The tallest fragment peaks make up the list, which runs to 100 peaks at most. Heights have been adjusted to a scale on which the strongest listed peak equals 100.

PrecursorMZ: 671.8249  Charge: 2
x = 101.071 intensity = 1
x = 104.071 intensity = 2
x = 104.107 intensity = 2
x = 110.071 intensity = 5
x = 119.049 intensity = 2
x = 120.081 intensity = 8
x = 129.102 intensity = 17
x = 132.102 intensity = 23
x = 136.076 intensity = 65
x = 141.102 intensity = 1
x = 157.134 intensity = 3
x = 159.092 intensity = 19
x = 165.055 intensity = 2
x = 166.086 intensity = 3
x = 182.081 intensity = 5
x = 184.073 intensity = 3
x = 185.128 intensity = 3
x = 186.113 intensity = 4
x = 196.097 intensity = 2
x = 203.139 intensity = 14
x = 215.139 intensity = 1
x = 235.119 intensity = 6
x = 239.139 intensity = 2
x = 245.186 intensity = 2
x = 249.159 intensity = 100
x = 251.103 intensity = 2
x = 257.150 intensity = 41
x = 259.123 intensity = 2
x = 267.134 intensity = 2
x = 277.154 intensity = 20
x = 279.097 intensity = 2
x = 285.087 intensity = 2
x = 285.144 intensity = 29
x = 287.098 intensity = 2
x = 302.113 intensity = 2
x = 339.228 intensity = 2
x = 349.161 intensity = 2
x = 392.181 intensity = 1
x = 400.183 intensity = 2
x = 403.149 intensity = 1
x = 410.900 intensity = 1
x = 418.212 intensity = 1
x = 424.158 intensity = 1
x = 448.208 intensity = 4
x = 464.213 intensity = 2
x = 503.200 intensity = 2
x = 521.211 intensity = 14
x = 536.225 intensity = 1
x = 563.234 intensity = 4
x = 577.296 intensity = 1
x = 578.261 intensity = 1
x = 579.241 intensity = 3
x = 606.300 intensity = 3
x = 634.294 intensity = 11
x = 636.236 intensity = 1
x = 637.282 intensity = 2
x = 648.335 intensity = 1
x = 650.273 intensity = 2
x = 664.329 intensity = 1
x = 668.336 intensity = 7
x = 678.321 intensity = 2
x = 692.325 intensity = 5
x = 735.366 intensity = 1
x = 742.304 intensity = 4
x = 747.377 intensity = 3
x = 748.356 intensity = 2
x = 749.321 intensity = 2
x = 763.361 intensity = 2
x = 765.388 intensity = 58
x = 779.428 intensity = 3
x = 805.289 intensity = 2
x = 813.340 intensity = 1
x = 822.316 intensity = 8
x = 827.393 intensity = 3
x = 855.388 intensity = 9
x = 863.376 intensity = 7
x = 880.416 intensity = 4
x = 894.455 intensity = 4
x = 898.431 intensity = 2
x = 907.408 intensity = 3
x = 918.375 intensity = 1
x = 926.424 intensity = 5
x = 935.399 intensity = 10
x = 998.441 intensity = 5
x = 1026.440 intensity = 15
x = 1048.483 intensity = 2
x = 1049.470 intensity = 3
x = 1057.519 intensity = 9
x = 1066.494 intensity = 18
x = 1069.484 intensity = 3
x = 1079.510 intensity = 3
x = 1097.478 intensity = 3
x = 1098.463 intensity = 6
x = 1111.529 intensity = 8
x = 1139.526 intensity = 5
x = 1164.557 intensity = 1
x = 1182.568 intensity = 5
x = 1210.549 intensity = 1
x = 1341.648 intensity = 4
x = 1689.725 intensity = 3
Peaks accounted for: 110.071 immonium H, 132.102 y1, 136.076 immonium Y, 159.092 immonium W, 235.119 internal PH, 245.186 y2, 249.159 a2, 277.154 b2, 287.098 internal NGD, 302.113 internal WD, 349.161 internal PHN, 400.183 internal NGDI, 424.158 internal HNGD, 521.211 internal PHNGD, 536.225 internal WDPH, 578.261 b4, 634.294 internal PHNGDI, 668.336 y6, 747.377 y7-H2O, 748.356 y7-NH3, 765.388 y7, 880.416 y8, 926.424 b7, 1048.483 y9-H2O, 1049.470 y9-NH3, 1066.494 y9, 1098.463 b9
Best candidate: YIWDPHNGDIL, very high, 99%
Mods: none
Chemical formula: C63H87N15O18
Calculated mass: 1341.6354 Da
Error: -0.1 ppm
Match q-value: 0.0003
Protein: WD repeat and SOCS box-containing protein 1 (WSB1, Q9Y6I7)
Organism: Homo sapiens
Order taken from the database: Y1-I2, H6-N7, G8-D9

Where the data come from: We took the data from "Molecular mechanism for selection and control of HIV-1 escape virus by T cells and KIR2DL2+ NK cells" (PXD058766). The study's record names Homo sapiens and Human immunodeficiency virus 1. HLA class I-peptide complexes immunoprecipitated with W6/32 from infected cells, acid-eluted, RP-HPLC pre-fractionated into odd/even pools; nanoLC C18 60 min gradient, Q Exactive HF-X DDA, HCD. Recorded for this sample: strain: CD4.221-C*12:02; material: B lymphoblastoid cells; treatment: HIV-1 NL4-3 PolV472A infection; genotype: virus Pol V472A mutant; time: 3 days post infection; extract: HLA class I peptides (W6/32 immunoprecipitation); fraction: even fraction pool. Undigested sample; no protease applied.